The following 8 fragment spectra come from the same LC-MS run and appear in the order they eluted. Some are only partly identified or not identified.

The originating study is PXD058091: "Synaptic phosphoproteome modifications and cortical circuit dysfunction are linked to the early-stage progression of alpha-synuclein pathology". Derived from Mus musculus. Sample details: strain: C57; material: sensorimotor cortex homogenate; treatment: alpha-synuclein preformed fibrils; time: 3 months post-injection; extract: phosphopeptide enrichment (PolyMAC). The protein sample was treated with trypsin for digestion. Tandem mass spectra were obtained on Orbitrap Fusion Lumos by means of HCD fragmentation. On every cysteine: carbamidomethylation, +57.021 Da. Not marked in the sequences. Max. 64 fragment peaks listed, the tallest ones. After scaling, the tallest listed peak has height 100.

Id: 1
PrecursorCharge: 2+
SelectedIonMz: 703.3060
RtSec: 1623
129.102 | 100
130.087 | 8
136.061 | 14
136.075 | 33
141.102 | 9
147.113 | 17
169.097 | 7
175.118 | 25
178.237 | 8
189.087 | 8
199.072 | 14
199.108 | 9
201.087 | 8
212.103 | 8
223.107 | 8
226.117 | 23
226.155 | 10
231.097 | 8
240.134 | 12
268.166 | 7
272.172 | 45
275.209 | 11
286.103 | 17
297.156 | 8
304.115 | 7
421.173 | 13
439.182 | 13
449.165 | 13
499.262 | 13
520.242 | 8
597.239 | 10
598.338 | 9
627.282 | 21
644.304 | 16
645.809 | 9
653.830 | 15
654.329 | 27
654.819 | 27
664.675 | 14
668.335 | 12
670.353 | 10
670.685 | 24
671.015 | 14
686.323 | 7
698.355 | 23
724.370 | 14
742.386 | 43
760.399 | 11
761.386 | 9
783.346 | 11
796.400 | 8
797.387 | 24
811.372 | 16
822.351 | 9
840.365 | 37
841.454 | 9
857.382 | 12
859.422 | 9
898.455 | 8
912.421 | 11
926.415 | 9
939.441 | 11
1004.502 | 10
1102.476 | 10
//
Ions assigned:
136.075	immonium Y
175.118	y1
189.087	a2
199.072	b2-H2O
272.172	y2
286.103	b3-H2O
304.115	b3
449.165	b4-H2O
499.262	y5-H3PO4
597.239	y5
598.338	y6-H3PO4
742.386	y8-H3PO4
783.346	y7
822.351	y8-H2O
840.365	y8
841.454	y9-H3PO4
939.441	y9
1004.502	y10-H3PO4
1102.476	y10
Possible identities:
1. ESSYVGSVGTS(ph)PR (0.95)
Modifications: phosphorylation on S11

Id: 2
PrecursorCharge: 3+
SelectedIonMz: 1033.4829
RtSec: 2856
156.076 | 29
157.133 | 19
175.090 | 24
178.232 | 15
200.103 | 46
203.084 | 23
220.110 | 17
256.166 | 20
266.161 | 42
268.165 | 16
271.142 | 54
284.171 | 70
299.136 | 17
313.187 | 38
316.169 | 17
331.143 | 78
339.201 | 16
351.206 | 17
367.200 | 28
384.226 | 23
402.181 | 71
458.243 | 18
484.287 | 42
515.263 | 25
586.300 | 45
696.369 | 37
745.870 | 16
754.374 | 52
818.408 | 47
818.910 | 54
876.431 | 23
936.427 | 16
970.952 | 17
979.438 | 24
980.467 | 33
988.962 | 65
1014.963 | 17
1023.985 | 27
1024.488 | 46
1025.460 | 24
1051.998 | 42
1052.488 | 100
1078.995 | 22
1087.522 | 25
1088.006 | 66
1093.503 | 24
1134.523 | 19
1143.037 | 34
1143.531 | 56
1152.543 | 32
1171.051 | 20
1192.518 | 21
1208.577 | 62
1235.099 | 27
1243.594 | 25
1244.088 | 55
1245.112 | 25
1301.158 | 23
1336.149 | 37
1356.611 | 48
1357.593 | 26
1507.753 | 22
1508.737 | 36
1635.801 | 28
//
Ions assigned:
175.090	a2
203.084	b2
256.166	int(ALA)
266.161	y2-H2O
271.142	int(AQA)
284.171	y2
313.187	int(QAL)
331.143	b3
384.226	int(AQAL)
402.181	b4
484.287	y4
515.263	b5
586.300	b6
696.369	y6
745.870	y14-NH3(2+)
754.374	y14(2+)
818.408	y16(2+)
818.910	y16(2+) isotope
980.467	y19-NH3(2+)
988.962	y19(2+)
1051.998	y21-H3PO4(2+)
1087.522	y22-H3PO4(2+)
1243.594	y25-H3PO4(2+)
1244.088	y25-H3PO4(2+) isotope
1507.753	y14
1635.801	y16
Possible identities:
1. MAQALALQAGS(ph)PEDGAPPRGSESTPDSLHK (0.90)
Modifications: phosphorylation on S11

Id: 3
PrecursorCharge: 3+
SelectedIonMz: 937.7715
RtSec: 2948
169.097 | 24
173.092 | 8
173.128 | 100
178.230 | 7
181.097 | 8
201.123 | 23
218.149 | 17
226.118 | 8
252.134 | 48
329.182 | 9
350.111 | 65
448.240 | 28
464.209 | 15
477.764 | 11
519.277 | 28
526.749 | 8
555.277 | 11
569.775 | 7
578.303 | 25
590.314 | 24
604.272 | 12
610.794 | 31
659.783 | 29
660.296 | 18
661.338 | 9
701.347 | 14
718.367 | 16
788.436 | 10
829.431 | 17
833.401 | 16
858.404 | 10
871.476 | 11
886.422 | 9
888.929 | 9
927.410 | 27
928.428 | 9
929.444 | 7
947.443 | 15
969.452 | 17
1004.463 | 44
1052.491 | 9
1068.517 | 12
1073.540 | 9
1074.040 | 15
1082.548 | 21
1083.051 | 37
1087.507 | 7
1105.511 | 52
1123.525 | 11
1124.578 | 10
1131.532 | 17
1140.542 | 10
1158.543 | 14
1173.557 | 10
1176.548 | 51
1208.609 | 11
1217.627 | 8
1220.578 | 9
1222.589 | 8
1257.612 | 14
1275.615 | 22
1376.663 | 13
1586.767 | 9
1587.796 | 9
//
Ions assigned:
169.097	int(PA)
173.092	int(AT)
173.128	a2
201.123	b2
218.149	y2
329.182	y3-H2O
350.111	int(PAT(ph))
448.240	y4
519.277	y5
590.314	y6
701.347	y7-NH3
718.367	y7
833.401	y8
947.443	y9
1004.463	y10
1082.548	y22-H3PO4(2+)
1083.051	y22-H3PO4(2+) isotope
1087.507	y11-H2O
1105.511	y11
1131.532	y22(2+)
1158.543	y12-H2O
1176.548	y12
1257.612	y13-H2O
1275.615	y13
1376.663	y14
Possible identities:
1. TVPAT(ph)PPRTGS(ph)PLTVATGNDQAATEAK (0.90)
Modifications: phosphorylation on T5 and phosphorylation on S11

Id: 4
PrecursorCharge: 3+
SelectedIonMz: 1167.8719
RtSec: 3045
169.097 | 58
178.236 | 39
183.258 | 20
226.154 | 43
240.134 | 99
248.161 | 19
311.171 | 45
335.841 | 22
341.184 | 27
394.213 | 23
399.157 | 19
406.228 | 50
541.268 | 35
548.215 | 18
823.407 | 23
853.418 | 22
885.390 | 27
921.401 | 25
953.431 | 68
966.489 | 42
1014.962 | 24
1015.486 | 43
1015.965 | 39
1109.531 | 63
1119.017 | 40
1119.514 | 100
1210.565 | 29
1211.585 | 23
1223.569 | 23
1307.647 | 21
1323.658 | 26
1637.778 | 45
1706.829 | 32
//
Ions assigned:
240.134	int(APA)
248.161	y2
311.171	int(APAA)
341.184	b4
394.213	b5-H2O
406.228	y4
853.418	y17-H3PO4(2+)
953.431	y9
1014.962	y19(2+)
1109.531	y11
1210.565	y12
1323.658	y13
Possible identities:
1. TAPAAAETTNESETVPKS(ph)PTDLTGVCSSNVSATK (0.80)
2. TAPAAAETTNESETVPKSPT(ph)DLTGVCSSNVSATK (0.05)

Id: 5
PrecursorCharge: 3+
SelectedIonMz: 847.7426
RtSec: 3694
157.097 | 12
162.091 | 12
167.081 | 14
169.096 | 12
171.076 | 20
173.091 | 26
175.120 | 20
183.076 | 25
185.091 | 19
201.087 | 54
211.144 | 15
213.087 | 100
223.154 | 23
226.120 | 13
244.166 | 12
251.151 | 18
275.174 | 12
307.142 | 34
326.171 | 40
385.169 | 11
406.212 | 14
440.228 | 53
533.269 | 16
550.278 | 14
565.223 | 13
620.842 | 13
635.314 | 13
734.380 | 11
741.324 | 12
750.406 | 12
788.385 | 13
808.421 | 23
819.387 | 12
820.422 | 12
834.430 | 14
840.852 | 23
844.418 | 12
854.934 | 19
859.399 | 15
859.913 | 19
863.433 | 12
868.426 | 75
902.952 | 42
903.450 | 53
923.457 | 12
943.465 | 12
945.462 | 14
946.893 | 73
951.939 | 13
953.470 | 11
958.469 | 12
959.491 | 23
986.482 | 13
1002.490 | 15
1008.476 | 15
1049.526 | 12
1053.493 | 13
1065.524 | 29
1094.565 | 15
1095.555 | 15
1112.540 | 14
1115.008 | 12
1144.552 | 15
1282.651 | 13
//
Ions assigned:
173.091	a2
183.076	b2-H2O
201.087	b2
307.142	y2
326.171	int(LPD)
406.212	y3
620.842	y10(2+)
635.314	y5
734.380	y6
902.952	y16-H3PO4(2+)
903.450	y16-H3PO4(2+) isotope
951.939	y16(2+)
959.491	y17-H3PO4(2+)
1008.476	y17(2+)
1065.524	y19-H3PO4(2+)
Possible identities:
1. EALPDLPS(ph)PDADHKLQVQTVCK (0.90)
Modifications: phosphorylation on S8

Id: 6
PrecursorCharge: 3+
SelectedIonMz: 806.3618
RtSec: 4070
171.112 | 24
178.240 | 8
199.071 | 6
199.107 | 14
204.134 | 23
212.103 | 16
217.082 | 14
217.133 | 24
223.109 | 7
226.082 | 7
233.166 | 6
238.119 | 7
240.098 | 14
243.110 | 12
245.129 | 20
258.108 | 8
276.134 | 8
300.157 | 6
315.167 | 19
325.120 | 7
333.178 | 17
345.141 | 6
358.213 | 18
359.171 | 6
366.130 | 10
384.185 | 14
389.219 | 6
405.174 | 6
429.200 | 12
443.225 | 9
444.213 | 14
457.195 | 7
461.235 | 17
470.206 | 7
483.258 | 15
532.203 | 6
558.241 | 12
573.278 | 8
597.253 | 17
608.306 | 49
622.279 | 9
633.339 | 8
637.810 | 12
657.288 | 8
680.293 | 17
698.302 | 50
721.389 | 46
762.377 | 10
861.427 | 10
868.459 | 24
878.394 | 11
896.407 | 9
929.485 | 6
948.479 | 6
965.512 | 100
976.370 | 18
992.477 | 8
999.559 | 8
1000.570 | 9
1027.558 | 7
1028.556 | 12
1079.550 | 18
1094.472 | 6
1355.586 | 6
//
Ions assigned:
171.112	a2
199.071	int(SE-H2O)
199.107	b2
204.134	y2
212.103	int(NP)
217.082	int(SE)
217.133	int(PF-CO)
240.098	int(EQ-H2O)
243.110	int(QN)
245.129	int(PF)
258.108	int(EQ)
276.134	int(FQ)
300.157	b3
315.167	y3-H2O
333.178	y3
345.141	int(SEQ)
358.213	int(PFL)
359.171	int(NPF)
389.219	int(LFQ)
429.200	b4
443.225	y4-H2O
444.213	y4-NH3
457.195	int(PTEE)
461.235	y4
483.258	y8(2+)
558.241	b5
597.253	b6-H2O
608.306	y5
633.339	int(PFLFQ)
657.288	int(PTSEQN)
698.302	b7-H3PO4
721.389	y6
868.459	y7
896.407	b9-H3PO4
948.479	y8-NH3
965.512	y8
976.370	b9-H2O
1079.550	y9
Possible identities:
1. TPTEEGT(ph)PTSEQNPFLFQEGK (0.80)
2. TPTEEGTPTS(ph)EQNPFLFQEGK (0.05)

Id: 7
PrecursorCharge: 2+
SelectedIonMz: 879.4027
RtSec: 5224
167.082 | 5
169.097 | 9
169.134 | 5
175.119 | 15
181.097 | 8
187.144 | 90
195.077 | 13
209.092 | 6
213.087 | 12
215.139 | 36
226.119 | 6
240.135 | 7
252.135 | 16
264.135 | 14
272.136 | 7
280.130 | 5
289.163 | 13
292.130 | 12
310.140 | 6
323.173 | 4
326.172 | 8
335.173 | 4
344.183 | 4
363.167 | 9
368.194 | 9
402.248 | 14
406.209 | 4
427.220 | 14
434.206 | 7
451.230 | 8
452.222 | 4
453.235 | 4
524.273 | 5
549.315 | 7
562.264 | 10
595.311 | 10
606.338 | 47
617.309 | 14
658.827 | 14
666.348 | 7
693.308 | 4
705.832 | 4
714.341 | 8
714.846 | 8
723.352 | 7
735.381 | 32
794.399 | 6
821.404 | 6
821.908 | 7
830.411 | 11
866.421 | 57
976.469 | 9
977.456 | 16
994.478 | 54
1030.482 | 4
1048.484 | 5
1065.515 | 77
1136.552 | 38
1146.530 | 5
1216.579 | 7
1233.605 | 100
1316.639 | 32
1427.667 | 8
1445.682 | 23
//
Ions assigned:
169.097	int(PA)
175.119	y1
187.144	a2
215.139	b2
240.135	int(PAA)
272.136	y2-NH3
289.163	y2
326.172	b3-H2O
344.183	b3
368.194	int(PAAQ)
402.248	y3
427.220	b4-H3PO4
524.273	b5-H3PO4
549.315	y4
595.311	b6-H3PO4
606.338	y5
617.309	y11(2+)
658.827	y12-H3PO4(2+)
666.348	b7-H3PO4
723.352	y13-H3PO4(2+)
735.381	y6
794.399	b8-H3PO4
830.411	prec-H3PO4(2+)
866.421	y7
976.469	y8-H2O
977.456	y8-NH3
994.478	y8
1048.484	y9-NH3
1065.515	y9
1136.552	y10
1216.579	y11-NH3
1233.605	y11
1316.639	y12-H3PO4
1445.682	y13-H3PO4
Possible identities:
1. TLET(ph)PAAQMEGFLNR (0.99)
Modifications: phosphorylation on T4

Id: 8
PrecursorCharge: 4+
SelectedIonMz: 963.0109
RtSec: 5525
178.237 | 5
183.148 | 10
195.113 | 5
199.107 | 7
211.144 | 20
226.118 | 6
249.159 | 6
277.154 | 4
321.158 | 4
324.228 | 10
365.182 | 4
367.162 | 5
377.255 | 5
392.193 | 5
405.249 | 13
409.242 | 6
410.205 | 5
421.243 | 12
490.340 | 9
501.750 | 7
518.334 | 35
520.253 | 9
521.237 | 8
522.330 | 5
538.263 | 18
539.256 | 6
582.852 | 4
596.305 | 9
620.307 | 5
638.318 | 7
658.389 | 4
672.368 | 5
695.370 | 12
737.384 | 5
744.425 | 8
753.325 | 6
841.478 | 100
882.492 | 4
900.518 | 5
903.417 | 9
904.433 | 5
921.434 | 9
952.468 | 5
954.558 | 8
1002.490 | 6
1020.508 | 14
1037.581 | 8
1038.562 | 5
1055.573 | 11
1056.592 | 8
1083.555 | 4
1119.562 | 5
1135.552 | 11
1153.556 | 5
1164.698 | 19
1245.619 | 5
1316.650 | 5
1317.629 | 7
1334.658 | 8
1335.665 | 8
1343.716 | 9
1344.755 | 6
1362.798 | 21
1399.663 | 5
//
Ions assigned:
324.228	int(PLL)
367.162	int(PGPD)
405.249	int(PPPL)
409.242	int(PTPL)
410.205	b5-H3PO4
421.243	y9(2+)
518.334	int(PPPLL)
522.330	int(PTPLL)
538.263	b6-H3PO4
582.852	y12(2+)
744.425	y8
841.478	y9
954.558	y10
1135.552	b11-H2O
1153.556	b11
1164.698	y12
1362.798	y14
Possible identities:
1. AS(ph)PATQPPPLLPPSTPGPDATVVGSAPTPLLPPSATAAVK (0.40)
2. ASPAT(ph)QPPPLLPPSTPGPDATVVGSAPTPLLPPSATAAVK (0.15)